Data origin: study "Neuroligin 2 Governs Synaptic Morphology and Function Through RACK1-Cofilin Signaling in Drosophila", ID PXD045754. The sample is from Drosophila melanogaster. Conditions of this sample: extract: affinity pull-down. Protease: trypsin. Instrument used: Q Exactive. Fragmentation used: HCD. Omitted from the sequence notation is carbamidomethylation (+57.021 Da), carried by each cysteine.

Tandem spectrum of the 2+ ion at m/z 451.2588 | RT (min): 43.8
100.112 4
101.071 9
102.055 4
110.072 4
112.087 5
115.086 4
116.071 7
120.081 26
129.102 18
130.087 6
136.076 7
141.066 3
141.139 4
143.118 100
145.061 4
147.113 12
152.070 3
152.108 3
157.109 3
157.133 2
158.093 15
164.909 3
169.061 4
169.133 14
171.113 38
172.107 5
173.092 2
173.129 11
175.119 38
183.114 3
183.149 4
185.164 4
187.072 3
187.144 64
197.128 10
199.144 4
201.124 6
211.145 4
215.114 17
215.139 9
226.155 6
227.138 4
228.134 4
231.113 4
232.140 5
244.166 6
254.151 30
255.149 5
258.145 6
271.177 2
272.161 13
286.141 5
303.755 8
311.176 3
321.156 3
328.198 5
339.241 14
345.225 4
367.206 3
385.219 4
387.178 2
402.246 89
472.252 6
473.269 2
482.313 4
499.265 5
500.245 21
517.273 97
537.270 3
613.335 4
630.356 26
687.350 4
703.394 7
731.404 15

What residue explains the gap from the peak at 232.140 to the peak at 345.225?
They sit 113.085 apart, and that matches leucine or isoleucine (L/I) (residue mass 113.084).

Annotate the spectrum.
R-NH3 immonium 112.087
a2 143.118
y1-H2O 157.109
y1-NH3 158.093
b2 171.113
y1 175.119
int(LT-CO) 187.144
int(LT-H2O) 197.128
y2-NH3 215.114
int(LT) 215.139
int(GLG) 228.134
y2 232.140
a3 244.166
b3-H2O 254.151
b3 272.161
int(LN[+0.9840]G) 286.141
y3-NH3 328.198
y3 345.225
y4-NH3 385.219
y4 402.246
y5-NH3 500.245
y5 517.273
y6-NH3 613.335
y6 630.356
y7 731.404

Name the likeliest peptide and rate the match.
GLTLN[+0.9840]GLGR
How sure: 99%

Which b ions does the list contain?
b2 and b3.

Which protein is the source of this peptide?
N(Alpha)-acetyltransferase 15/16, isoform A (Naa15-16, Q9VWI2), residues 54 to 62.

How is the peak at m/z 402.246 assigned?
m/z 402.246 is assigned as y4, that is, the last 4 residues (GLGR), charge 1+.

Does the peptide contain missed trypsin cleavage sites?
It has none.